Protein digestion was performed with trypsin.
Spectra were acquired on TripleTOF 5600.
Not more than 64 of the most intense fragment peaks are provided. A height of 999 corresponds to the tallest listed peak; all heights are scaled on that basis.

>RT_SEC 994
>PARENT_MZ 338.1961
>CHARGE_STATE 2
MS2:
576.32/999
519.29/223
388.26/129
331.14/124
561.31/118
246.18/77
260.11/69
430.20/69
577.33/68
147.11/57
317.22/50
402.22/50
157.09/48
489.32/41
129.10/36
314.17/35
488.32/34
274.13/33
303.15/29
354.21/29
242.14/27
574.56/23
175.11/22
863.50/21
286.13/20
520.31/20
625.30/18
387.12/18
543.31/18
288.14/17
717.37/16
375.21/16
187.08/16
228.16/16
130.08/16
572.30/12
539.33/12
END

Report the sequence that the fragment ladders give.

The precursor appears at m/z 338.1961 with charge 2+; its neutral mass is 674.378 Da.

y ions, from the C-terminus, starting at water plus a proton (19.018):
y1 147.11: +128.09 = K
y2 246.18: +99.07 = V
y3 317.22: +71.04 = A
y4 388.26: +71.04 = A
y5 519.29: +131.03 = M
y6 576.32: +57.03 = G
Intact peptide (MH+) less the final y ion: 99.06 = V

The b-ion series, read from the N-terminus, with a start of 1.007 (one proton):
b ion 157.09: +156.08 = a gap that could be R, or G + V
b ion 288.14: +131.05 = M
b ion 430.20: +142.06 = maybe A + A
The gap from the last b ion to the whole peptide (MH+, less water) is 227.17, which corresponds to a gap that could be K + V

Spectrum assigned to VGMAAVK (calc. 674.379 Da).

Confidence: secure, 99%
Fragment assignments: 129.10 a2; 147.11 y1; 157.09 b2; 246.18 y2; 260.11 int(GMA); 288.14 b3; 317.22 y3; 388.26 y4; 430.20 b5; 519.29 y5; 576.32 y6